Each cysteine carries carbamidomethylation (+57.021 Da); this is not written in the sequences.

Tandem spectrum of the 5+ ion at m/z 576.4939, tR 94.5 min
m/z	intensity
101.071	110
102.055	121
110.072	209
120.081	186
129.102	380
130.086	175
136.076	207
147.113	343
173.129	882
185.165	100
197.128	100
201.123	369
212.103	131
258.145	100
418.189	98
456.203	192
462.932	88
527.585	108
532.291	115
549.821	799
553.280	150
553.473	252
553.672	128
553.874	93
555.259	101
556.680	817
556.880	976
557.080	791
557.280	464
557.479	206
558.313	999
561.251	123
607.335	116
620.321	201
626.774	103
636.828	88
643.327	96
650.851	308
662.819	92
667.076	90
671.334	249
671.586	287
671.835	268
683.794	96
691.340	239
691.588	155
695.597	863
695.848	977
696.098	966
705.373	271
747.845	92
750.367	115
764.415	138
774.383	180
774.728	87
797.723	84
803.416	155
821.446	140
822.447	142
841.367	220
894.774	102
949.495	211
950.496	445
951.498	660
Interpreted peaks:
ion	m/z
y_1 +K	147.113
y_10^2	549.821
y_11^2 +D	607.335
y_12^2 +S	650.851
y_14^2 +NL	764.415
y_22^3	803.416
y_24^3 +NC	894.774
y_25^5 +P	556.680
b_2 +VP	197.128
b_20^3	750.367
y_1-H2O	129.102
y_1-NH3	130.086
y_2-NH3	258.145
imm. Q	101.071
imm. H	110.072
y_25^5+i	556.880
y_25^5+2i	557.080
y_25^5+3i	557.280
Interpretation: VPNCSGTRNLHDNLSDLRAQVAANQK, probability 90%
Theoretical neutral mass: 2877.4264 Da
Explained intensity: 34%
From protein: 5-oxoprolinase (OPLAH, O14841)
Organism: Homo sapiens

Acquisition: The sample was prepared from Homo sapiens. Sample conditions: method: Q Exactive, LC-MS/MS. The enzyme used for digestion was trypsin. Precursors were fragmented using HCD.